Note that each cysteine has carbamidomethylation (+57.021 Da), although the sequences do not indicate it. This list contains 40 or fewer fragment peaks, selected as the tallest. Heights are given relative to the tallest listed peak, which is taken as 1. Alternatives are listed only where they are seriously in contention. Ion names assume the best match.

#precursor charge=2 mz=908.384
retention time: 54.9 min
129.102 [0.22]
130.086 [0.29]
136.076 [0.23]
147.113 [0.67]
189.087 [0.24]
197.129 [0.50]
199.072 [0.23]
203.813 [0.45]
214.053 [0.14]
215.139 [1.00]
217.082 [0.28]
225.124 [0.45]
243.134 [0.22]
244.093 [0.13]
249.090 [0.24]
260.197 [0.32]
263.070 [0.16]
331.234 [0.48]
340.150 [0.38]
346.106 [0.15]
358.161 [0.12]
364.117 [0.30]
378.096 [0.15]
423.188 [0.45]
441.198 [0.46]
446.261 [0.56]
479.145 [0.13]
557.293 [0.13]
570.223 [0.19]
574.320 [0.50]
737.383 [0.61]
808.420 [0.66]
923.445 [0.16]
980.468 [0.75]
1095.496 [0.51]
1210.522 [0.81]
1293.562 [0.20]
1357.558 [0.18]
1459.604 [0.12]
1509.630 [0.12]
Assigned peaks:
| m/z | ion |
|---|---|
| 147.11 | y1 +K |
| 260.20 | y2 +L |
| 331.23 | y3 +A |
| 446.26 | y4 +D |
| 574.32 | y5 +Q |
| 737.38 | y6 +Y |
| 808.42 | y7 +A |
| 923.45 | y8 +D |
| 980.47 | y9 +G |
| 1095.50 | y10 +D |
| 1210.52 | y11 +D |
| 1357.56 | y12 +M[+15.9949] |
| 243.13 | b2 +EL |
| 358.16 | b3 +D |
| 129.10 | y1-H2O |
| 130.09 | y1-NH3 |
| 557.29 | y5-NH3 |
| 1293.56 | y12-CH4SO |
| 1509.63 | y14-CH4SO |
| 225.12 | b2-H2O |
| 340.15 | b3-H2O |
| 441.20 | b4-H2O |
| 215.14 | a2 |
| 189.09 | internal-DT-CO |
| 199.07 | internal-DT-H2O |
| 217.08 | internal-DT |
| 244.09 | internal-QD |
| 249.09 | internal-TM[+15.9949] |
| 263.07 | internal-M[+15.9949]D |
| 346.11 | internal-DTM[+15.9949]-H2O |
| 364.12 | internal-DTM[+15.9949] |
| 378.10 | internal-M[+15.9949]DD |
| 479.15 | internal-DTM[+15.9949]D |
| 136.08 | imm Y |
Peptide call: ELDTM[+15.9949]DDGDAYQDALK
Certainty: 0.99
Alternatives: none
Modified residues: oxidation on M5 | Elemental formula: C74H114N18O33S | Matched intensity: 87% | Bond coverage: 14 of 15 | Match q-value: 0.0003 | Observed mass: 1814.753 Da | Termini: one end was not made by the enzyme | Order not shown by the fragments: E1-L2

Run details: Cleavage enzyme: trypsin. The experiment used Q Exactive as its mass spectrometer.